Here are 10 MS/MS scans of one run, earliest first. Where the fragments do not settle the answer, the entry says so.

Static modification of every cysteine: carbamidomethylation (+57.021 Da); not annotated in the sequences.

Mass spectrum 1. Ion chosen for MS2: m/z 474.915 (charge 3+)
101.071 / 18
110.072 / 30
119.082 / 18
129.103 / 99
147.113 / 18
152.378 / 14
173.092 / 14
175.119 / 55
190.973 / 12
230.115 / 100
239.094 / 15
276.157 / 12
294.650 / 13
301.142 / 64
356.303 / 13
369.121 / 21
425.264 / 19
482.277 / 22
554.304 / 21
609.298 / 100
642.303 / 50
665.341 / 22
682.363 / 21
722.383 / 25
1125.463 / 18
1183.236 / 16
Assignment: RPDLCVQEIHR
ID confidence: almost certain, 99%
Lower-ranked matches: none close
Modifications: only the fixed ones; Order not fixed by the main ion series: R1-L4, I9-H10
Fragment ions: 175.119 [y1] | 642.303 [b5] | 110.072 [imm. H] | 482.277 [b4] | 665.341 [y5-17] | 682.363 [y5] | 554.304 [y4] | 425.264 [y3] | 101.071 [imm. Q]

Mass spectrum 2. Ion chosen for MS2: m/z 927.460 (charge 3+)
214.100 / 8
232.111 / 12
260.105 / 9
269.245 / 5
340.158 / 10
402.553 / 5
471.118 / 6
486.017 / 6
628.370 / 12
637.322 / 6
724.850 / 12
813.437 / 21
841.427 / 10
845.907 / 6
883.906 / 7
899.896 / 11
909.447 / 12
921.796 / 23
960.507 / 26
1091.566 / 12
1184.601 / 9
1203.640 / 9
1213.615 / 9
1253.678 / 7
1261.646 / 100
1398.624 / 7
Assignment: QMPGGGAPSRPTGGQQAELFGQPDAVVK
ID confidence: about even, 60%
Lower-ranked matches: none close
Fragment ions: 960.507 [y9] | 921.796 [prec-17^3+] | 813.437 [y8] | 628.370 [y6] | 232.111 [a2] | 1091.566 [y21^2+] | 340.158 [int(PGGGA)] | 1184.601 [y11-18] | 260.105 [b2]

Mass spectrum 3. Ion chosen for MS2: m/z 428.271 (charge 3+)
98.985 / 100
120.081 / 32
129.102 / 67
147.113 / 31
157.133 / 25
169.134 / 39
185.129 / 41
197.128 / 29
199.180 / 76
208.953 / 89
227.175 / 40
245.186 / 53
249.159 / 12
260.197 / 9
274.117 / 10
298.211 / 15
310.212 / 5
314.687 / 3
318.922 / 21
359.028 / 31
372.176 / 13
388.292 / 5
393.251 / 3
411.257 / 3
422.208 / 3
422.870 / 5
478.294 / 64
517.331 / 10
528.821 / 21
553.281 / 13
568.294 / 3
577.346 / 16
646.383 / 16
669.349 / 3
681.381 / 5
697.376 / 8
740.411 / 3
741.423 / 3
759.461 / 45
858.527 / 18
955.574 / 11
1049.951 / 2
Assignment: ILTPVLEELKK
ID confidence: almost certain, 98%
Lower-ranked matches: none close
Modifications: none; Order not fixed by the main ion series: L9-K10
Fragment ions: 199.180 [a2] | 129.102 [y1-18] | 478.294 [y8^2+] | 759.461 [y6] | 227.175 [b2] | 147.113 [y1] | 528.821 [y9^2+] | 858.527 [y7] | 646.383 [y5] | 372.176 [int(LEE)] | 955.574 [y8] | 517.331 [y4] | 310.212 [b3-18] | 388.292 [y3] | 681.381 [int(PVLEEL)] | 411.257 [int(LTPV)] | 568.294 [int(PVLEE)] | 314.687 [y5-18^2+]

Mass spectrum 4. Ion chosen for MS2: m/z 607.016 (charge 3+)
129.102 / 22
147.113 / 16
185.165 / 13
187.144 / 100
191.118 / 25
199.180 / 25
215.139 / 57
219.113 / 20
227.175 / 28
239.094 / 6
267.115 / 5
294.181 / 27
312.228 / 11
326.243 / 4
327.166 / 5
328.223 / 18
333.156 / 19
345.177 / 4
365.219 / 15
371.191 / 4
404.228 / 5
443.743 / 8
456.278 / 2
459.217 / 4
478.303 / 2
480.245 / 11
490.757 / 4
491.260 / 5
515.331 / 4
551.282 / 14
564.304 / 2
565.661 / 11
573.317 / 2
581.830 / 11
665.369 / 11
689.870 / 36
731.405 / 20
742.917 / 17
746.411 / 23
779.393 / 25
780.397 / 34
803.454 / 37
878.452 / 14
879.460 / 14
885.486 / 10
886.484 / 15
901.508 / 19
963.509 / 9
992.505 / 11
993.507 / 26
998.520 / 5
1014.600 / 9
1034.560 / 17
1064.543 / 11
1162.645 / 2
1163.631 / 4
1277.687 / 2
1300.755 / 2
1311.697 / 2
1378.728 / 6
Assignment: TLLITDKNVQNTIAFK
ID confidence: almost certain, 99%
Lower-ranked matches: none close
Modifications: none; Order not fixed by the main ion series: T1-L2, N8-T12
Fragment ions: 187.144 [a2] | 215.139 [b2] | 689.870 [y12^2+] | 227.175 [int(LL)] | 294.181 [y2] | 199.180 [int(LL-28)] | 746.411 [y13^2+] | 129.102 [y1-18] | 328.223 [b3] | 1034.560 [y9] | 147.113 [y1] | 365.219 [y3] | 581.830 [y10^2+] | 1378.728 [y12] | 327.166 [int(TDK-18)] | 459.217 [int(TDKN)] | 345.177 [int(TDK)] | 478.303 [y4] | 1277.687 [y11] | 573.317 [y10-17^2+]
Probable co-eluting peptide: FANVDIAGEFK (2+), giving 219.113 [b2] | 333.156 [b3] | 480.245 [y4] | 551.282 [y5] | 779.393 [y7] | 992.505 [y9]

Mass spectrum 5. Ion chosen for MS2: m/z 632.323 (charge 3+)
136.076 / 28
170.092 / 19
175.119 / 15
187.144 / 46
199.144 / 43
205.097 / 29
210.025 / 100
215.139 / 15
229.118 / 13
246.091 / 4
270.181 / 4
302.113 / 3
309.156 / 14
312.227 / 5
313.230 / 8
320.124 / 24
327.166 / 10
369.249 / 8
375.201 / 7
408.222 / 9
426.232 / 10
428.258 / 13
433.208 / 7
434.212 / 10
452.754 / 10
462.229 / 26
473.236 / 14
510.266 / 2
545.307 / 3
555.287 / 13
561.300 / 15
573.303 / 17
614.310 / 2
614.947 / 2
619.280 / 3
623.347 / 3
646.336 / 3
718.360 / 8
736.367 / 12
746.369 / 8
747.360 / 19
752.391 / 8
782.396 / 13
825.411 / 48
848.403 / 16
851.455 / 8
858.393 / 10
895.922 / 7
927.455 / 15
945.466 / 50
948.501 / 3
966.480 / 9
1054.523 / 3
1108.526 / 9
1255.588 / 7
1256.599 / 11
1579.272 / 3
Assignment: TIPGATVFYPTDAVSAER
ID confidence: almost certain, 99%
Lower-ranked matches: none close
Modifications: none; Order not fixed by the main ion series: T1-I2, P3-V7, D12-A13, A16-E17
Fragment ions: 945.466 [y9] | 187.144 [a2] | 136.076 [imm. Y] | 462.229 [y4] | 747.360 [y7] | 573.303 [int(PGATVF)] | 848.403 [y8] | 175.119 [y1] | 927.455 [y9-18] | 561.300 [y5] | 215.139 [b2] | 473.236 [y9^2+] | 327.166 [int(PGAT)] | 426.232 [int(PGATV)] | 1108.526 [y10] | 375.201 [y3] | 1255.588 [y11]

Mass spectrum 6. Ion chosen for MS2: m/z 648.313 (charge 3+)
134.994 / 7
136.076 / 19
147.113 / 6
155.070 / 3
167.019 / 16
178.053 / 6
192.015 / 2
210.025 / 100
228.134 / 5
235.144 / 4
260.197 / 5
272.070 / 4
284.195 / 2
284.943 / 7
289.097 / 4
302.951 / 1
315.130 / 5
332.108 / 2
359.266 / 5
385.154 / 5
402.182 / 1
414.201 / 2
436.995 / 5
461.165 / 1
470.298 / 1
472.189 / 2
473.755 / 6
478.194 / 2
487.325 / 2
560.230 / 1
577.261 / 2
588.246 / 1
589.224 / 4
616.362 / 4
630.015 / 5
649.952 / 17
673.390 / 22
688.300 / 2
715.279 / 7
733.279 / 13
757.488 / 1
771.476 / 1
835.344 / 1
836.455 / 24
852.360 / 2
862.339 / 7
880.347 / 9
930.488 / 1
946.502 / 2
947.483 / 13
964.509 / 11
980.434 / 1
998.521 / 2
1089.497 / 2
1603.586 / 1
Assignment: QCLSEDFVQYGEQVLK
ID confidence: almost certain, 99%
Lower-ranked matches: none close
Modifications: only the fixed ones; Order not fixed by the main ion series: Q1-C2, S4-D6
Fragment ions: 836.455 [y7] | 673.390 [y6] | 136.076 [imm. Y] | 947.483 [y8-17] | 733.279 [b6] | 964.509 [y8] | 880.347 [b7] | 862.339 [b7-18] | 715.279 [b6-18] | 147.113 [y1] | 473.755 [y8-18^2+] | 315.130 [int(GEQ)] | 228.134 [int(VQ)] | 385.154 [b3-17] | 260.197 [y2] | 359.266 [y3] | 272.070 [b2-17] | 616.362 [y5] | 289.097 [b2] | 487.325 [y4] | 472.189 [b4-17] | 852.360 [a7] | 414.201 [int(GEQV)] | 478.194 [int(QYGE)] | 332.108 [int(SED)] | 946.502 [y8-18] | 402.182 [b3] | 470.298 [y4-17]

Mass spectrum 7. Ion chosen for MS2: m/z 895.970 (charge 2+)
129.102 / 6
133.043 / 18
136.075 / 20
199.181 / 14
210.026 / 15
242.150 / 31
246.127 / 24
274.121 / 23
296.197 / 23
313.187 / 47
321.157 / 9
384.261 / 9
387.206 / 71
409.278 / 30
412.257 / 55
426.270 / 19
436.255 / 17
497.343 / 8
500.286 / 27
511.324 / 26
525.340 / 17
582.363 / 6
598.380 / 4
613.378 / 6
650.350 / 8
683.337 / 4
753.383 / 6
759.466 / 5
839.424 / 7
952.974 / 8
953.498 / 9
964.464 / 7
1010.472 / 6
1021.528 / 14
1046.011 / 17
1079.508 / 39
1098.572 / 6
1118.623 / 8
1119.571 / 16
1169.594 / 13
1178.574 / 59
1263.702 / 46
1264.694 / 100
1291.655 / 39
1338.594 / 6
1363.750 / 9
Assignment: LLCIIVDNEADVAAFK
ID confidence: almost certain, 98%
Lower-ranked matches: none close
Modifications: only the fixed ones; Order not fixed by the main ion series: L2-C3, N8-A10, D11-V12, A13-K16
Fragment ions: 387.206 [b3] | 1178.574 [y11] | 1079.508 [y10] | 1291.655 [y12] | 500.286 [b4] | 133.043 [imm. C(cam)] | 436.255 [y4] | 199.181 [a2] | 650.350 [y6] | 839.424 [y15^2+] | 964.464 [y9] | 129.102 [y1-18] | 613.378 [b5]
Probable co-eluting peptide: IGALAVPDVIQEAPGLPK (2+), giving 242.150 [b3] | 426.270 [b5] | 511.324 [y5] | 525.340 [b6] | 582.363 [y6]

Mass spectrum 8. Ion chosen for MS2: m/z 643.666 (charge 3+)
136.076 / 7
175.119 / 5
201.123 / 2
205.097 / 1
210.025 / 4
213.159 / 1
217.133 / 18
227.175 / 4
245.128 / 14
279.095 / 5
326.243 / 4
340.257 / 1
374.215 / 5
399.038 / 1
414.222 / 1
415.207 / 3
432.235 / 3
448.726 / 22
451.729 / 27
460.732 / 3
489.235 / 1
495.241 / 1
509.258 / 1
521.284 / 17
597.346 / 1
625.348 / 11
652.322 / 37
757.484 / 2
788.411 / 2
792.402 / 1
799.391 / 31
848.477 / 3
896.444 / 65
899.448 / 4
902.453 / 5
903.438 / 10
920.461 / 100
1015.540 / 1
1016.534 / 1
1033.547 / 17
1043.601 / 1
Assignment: QFRPLYDIPFMFQAR
ID confidence: almost certain, 99%
Lower-ranked matches: none close
Modifications: none; Order not fixed by the main ion series: Q1-R3, P4-D7, Q13-A14
Fragment ions: 920.461 [b7] | 896.444 [y7] | 652.322 [y5] | 799.391 [y6] | 451.729 [b7-18^2+] | 448.726 [y7^2+] | 217.133 [int(PF-28)] | 1033.547 [b8] | 521.284 [y4] | 245.128 [int(PF)] | 625.348 [b5-17] | 903.438 [b7-17] | 136.076 [imm. Y] | 175.119 [y1] | 374.215 [y3] | 279.095 [int(YD)] | 902.453 [b7-18] | 432.235 [b3] | 415.207 [b3-17] | 460.732 [b7^2+] | 788.411 [b6-17] | 1015.540 [b8-18] | 489.235 [int(PLYD)] | 414.222 [b3-18]

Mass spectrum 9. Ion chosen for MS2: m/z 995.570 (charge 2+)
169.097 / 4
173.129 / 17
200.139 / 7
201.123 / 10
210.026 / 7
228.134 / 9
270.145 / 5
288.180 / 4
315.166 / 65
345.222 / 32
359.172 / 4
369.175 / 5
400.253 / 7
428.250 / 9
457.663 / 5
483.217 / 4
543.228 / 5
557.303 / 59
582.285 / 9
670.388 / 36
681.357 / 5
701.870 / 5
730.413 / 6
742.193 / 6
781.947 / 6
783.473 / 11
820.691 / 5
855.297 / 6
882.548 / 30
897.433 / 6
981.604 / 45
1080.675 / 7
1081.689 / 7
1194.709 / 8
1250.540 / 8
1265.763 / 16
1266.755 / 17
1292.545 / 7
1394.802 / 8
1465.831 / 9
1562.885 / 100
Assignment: SLNLPAEANVVVLLPDGIR
ID confidence: almost certain, 99%
Lower-ranked matches: none close
Modifications: none; Order not fixed by the main ion series: S1-L2, P15-D16, G17-R19
Fragment ions: 1562.885 [y15] | 315.166 [b3] | 557.303 [y5] | 981.604 [y9] | 670.388 [y6] | 345.222 [y3] | 882.548 [y8] | 173.129 [a2] | 1265.763 [y12] | 783.473 [y7] | 201.123 [b2] | 582.285 [int(PAEANV)] | 1465.831 [y14] | 428.250 [b4] | 228.134 [int(LN)] | 1194.709 [y11] | 1394.802 [y13] | 1080.675 [y10] | 200.139 [int(LN-28)] | 400.253 [a4] | 781.947 [y15^2+] | 369.175 [int(PAEA)] | 483.217 [int(PAEAN)] | 169.097 [int(PA)]

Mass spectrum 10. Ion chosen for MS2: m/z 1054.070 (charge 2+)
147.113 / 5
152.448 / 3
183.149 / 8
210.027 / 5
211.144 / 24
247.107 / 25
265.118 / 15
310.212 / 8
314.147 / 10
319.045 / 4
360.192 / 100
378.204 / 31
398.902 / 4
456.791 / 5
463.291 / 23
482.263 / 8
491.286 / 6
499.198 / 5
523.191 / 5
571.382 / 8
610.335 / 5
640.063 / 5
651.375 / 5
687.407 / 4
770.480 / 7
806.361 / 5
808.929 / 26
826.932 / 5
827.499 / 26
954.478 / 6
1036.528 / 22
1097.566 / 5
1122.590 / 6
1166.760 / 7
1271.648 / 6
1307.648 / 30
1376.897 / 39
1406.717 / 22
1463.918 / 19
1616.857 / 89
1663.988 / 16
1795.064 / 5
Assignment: YTIIPIVGDVSANEEVLFK
ID confidence: highly likely, 90%
Lower-ranked matches: none close
Modifications: none; Order not fixed by the main ion series: Y1-T2, P5-I6, G8-V10, S11-F18
Fragment ions: 360.192 [b3-18] | 1616.857 [y15] | 378.204 [b3] | 1307.648 [y12] | 808.929 [y15^2+] | 247.107 [b2-18] | 211.144 [int(IP)] | 463.291 [a4] | 1406.717 [y13] | 1036.528 [y9] | 265.118 [b2] | 183.149 [int(IP-28)] | 310.212 [int(PIV)] | 482.263 [int(PIVGD)] | 491.286 [b4] | 147.113 [y1]
Probable co-eluting peptide: NAQMAESPLLLIGGAAPTLLK (2+), giving 314.147 [b3] | 571.382 [y5] | 770.480 [y8] | 827.499 [y9] | 1463.918 [y15]

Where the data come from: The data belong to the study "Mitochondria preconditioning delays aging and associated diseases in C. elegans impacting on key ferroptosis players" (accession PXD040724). The sample is from Caenorhabditis elegans. Sample conditions: material: whole worms; extract: tryptic digest of worm lysate. The digestion used trypsin. The peptides were measured on Q Exactive.